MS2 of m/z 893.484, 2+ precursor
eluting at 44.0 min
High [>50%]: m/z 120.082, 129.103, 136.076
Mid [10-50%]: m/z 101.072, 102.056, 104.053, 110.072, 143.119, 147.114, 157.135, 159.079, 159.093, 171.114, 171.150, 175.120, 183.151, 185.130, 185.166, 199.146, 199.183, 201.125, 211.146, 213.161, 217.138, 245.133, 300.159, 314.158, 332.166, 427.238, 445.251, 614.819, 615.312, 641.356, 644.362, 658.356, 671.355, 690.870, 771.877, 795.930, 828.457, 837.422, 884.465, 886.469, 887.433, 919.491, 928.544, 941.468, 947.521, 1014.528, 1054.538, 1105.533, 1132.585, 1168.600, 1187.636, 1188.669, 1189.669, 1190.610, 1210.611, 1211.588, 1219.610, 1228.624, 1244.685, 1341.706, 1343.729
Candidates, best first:
#1 MLSILPFEVDFYRR [0.90]
Calculated monoisotopic mass: 1784.9284 Da | Intensity explained: 39% | Bond coverage: 6 of 13 | Source protein: Lipid-A-disaccharide synthase (lpxB, Q72CC2) | Protein positions: 139-152 | Measured neutral mass: 1784.953 Da
Identified fragments: immonium E (102.056) | immonium M (104.053) | immonium F (120.082) | immonium Y (136.076) | y1 (175.120) | a2 (217.138) | b2 (245.133) | b3-H2O (314.158) | b3 (332.166) | b4-H2O (427.238) | b4 (445.251) | y9²⁺ (614.819) | y4 (641.356) | y10²⁺ (671.355) | precursor-H2O²⁺ (884.465) | y9-H2O (1210.611) | y9-NH3 (1211.588) | y9 (1228.624) | y10 (1341.706)

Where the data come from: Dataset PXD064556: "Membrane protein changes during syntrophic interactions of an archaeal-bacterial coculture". The study covers Nitratidesulfovibrio vulgaris str. Hildenborough and Methanococcus maripaludis S2. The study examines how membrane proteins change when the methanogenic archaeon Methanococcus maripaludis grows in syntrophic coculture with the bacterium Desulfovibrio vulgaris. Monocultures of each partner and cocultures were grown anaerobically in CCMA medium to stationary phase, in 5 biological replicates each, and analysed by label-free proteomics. Experimental condition: material: whole cells; medium: CCMA medium, anaerobic, 37 °C; time: stationary phase. Proteolysis was carried out with trypsin. Instrument: Orbitrap Exploris 480, HCD.